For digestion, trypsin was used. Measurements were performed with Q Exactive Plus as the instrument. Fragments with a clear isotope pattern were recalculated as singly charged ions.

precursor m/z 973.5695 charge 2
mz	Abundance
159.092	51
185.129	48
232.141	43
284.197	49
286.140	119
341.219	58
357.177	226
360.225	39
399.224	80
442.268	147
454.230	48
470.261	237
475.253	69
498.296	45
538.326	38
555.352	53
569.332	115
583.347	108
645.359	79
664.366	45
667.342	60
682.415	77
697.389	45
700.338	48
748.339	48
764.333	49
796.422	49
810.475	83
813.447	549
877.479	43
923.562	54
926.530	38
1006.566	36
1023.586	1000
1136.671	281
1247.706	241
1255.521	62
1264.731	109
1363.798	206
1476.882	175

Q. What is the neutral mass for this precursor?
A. 1945.124 Da. Working: subtract the proton mass 1.00728 from the m/z, then multiply by 2.

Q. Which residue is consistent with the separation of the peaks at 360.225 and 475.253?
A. The residue mass of aspartate (D) is 115.027, which matches the gap of 115.028.

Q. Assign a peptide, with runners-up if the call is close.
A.
#1 AIDGILVQLPLPAGIDNVK - 0.99

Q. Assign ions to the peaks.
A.
  360.225 y3
  475.253 y4
  645.359 y6
  813.447 y8
  926.530 y9
  1023.586 y10
  1136.671 y11
  1264.731 y12
  1363.798 y13
  1476.882 y14
  185.129 b2
  357.177 b4
  470.261 b5
  583.347 b6
  682.415 b7
  810.475 b8
  923.562 b9
  796.422 y8-NH3
  1006.566 y10-NH3
  1247.706 y12-NH3
  442.268 a5
  555.352 a6
  284.197 int(GIL)
  286.140 int(IDG)
  341.219 int(LVQ)
  399.224 int(IDGI)
  454.230 int(PAGID)

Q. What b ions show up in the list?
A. b2, b4, b5, b6, b7, b8 and b9.

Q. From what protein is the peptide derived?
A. Bifunctional protein FolD (folD, A0A7H8UJS9), residues 91 to 109.

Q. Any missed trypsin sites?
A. Missed sites: 0.

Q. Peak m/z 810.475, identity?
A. Ion b8 is the peak at m/z 810.475: the first 8 residues (AIDGILVQ), charge 1+.